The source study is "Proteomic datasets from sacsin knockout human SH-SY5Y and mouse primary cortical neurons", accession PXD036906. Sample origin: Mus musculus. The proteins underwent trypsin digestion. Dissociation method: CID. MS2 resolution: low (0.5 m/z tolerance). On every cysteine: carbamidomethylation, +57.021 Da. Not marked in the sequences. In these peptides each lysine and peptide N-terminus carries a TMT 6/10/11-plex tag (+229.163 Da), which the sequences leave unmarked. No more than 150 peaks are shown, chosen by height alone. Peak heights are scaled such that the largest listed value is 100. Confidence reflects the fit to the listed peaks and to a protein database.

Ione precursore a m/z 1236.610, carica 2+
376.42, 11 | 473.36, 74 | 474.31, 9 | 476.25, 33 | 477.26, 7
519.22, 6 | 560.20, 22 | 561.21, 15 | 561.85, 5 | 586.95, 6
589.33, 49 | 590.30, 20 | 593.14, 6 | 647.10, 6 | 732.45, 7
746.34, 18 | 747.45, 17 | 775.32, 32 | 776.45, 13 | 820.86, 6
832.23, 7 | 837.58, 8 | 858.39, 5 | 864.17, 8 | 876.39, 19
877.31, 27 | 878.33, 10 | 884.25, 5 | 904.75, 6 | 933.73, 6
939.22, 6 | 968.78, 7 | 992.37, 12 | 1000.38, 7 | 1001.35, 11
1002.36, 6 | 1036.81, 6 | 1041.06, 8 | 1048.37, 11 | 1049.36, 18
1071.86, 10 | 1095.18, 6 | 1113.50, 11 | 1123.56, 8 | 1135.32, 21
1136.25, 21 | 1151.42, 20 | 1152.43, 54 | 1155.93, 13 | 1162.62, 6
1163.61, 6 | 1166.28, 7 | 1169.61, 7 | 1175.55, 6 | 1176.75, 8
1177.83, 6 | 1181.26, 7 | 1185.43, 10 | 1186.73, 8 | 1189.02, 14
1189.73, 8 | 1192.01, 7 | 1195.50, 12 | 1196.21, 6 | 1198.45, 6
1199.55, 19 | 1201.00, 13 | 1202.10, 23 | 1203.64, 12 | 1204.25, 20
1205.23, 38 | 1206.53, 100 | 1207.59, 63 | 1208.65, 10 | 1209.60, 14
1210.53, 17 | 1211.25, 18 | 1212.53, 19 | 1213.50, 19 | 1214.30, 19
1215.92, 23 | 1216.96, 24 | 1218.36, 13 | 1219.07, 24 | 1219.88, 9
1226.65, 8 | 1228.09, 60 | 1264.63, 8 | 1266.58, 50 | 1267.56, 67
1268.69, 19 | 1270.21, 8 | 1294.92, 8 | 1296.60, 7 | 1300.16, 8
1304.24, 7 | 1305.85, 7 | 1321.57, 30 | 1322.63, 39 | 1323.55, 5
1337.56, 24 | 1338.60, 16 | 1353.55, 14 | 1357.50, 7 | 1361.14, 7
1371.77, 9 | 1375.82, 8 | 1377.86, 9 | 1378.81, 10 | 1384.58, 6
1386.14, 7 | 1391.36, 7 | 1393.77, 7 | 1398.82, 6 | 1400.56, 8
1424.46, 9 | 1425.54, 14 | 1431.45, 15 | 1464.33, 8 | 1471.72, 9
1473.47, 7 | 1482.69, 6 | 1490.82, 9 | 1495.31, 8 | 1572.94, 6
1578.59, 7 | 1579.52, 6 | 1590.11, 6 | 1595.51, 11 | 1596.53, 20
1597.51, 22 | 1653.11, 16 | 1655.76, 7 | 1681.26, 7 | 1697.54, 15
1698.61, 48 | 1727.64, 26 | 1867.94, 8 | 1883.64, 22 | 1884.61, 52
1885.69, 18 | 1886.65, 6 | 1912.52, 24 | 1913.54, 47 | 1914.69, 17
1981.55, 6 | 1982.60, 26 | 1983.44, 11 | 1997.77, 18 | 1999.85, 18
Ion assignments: {"473.36": "y2+", "560.20": "y3+", "746.34": "y4+", "877.31": "y5+", "1048.37": "y7+", "1206.53": "y9+", "1321.57": "y10+", "1596.53": "y12+", "1697.54": "y13+", "1883.64": "y14+", "476.25": "b2+", "589.33": "b3+", "775.32": "b4+", "876.39": "b5+", "1151.42": "b7+", "1266.58": "b8+", "1337.56": "b9+", "1424.46": "b10+", "1999.85": "b15+", "858.39": "b5-H2O+", "1123.56": "a7+", "474.31": "y2+ 13C", "477.26": "b2+ 13C", "590.30": "b3+ 13C", "776.45": "b4+ 13C", "878.33": "y5+ 13C", "1207.59": "y9+ 13C", "1338.60": "b9+ 13C", "1597.51": "y12+ 13C"}
Peptide call: VFIWTCDDASGNMWSPK [0.99]
PTMs: only the fixed ones
Formula: C106[13C]8H168N24[15N]2O31S2
Bond coverage: 12 of 16
From protein: Protein SEC13 homolog (Sec13, Q9D1M0)
Residues: 240-256
Protein's organism: Mus musculus
Measured neutral mass: 2471.205 Da